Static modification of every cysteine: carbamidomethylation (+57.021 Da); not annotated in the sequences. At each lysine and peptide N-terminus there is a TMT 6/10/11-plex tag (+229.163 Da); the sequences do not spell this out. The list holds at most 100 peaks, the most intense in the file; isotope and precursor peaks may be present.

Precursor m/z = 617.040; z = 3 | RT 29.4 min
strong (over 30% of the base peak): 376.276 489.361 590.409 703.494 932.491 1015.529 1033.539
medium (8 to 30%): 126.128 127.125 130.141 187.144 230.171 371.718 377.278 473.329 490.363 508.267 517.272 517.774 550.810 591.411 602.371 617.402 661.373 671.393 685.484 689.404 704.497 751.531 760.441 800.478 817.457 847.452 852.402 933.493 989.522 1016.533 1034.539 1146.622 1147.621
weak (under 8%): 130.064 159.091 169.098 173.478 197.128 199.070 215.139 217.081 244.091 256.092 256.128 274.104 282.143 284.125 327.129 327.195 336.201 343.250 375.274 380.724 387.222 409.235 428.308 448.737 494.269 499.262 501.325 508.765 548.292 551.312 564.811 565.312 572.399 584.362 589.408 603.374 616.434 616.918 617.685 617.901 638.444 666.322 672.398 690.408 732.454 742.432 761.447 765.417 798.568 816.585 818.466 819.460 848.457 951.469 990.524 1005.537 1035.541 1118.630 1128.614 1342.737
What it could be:
1. LGTTSAGDTLLTIK (99%)
Matched intensity: 72%
Cleavages seen: 11 of 13
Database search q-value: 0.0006
Order not fixed by the main ion series: L1-T3
Explained peaks: 126.128 -> tag reporter | 127.125 -> tag reporter | 130.141 -> tag reporter | 187.144 -> int. TL-CO | 197.128 -> int. TL-H2O | 199.070 -> int. DT-H2O | 215.139 -> int. TL | 217.081 -> int. DT | 230.171 -> tag ion | 244.091 -> int. AGD | 256.092 -> int. GDT-H2O | 274.104 -> int. GDT | 376.276 -> y1 | 377.278 -> y1 iso1 | 473.329 -> a3 | 489.361 -> y2 | 490.363 -> y2 iso1 | 501.325 -> b3 | 572.399 -> y3-H2O | 584.362 -> b4-H2O | 590.409 -> y3 | 591.411 -> y3 iso1 | 602.371 -> b4 | 603.374 -> b4 iso1 | 671.393 -> b5-H2O | 672.398 -> b5-H2O iso1 | 685.484 -> y4-H2O | 689.404 -> b5 | 690.408 -> b5 iso1 | 703.494 -> y4 | 704.497 -> y4 iso1 | 742.432 -> b6-H2O | 760.441 -> b6 | 761.447 -> b6 iso1 | 798.568 -> y5-H2O | 816.585 -> y5 | 817.457 -> b7 | 818.466 -> b7 iso1 | 932.491 -> b8 | 933.493 -> b8 iso1 | 1005.537 -> a9 | 1015.529 -> b9-H2O | 1016.533 -> b9-H2O iso1 | 1033.539 -> b9 | 1034.539 -> b9 iso1 | 1035.541 -> b9 iso2 | 1118.630 -> a10 | 1128.614 -> b10-H2O | 1146.622 -> b10 | 1147.621 -> b10 iso1 | 1342.737 -> b12-H2O

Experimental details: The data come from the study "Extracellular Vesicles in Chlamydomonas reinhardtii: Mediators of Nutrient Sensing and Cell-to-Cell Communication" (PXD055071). Sample source (organism): Chlamydomonas reinhardtii. Experimental condition: material: extracellular vesicles from culture medium. Protein digestion was performed with trypsin. How were the spectra acquired? On Orbitrap Fusion, using HCD.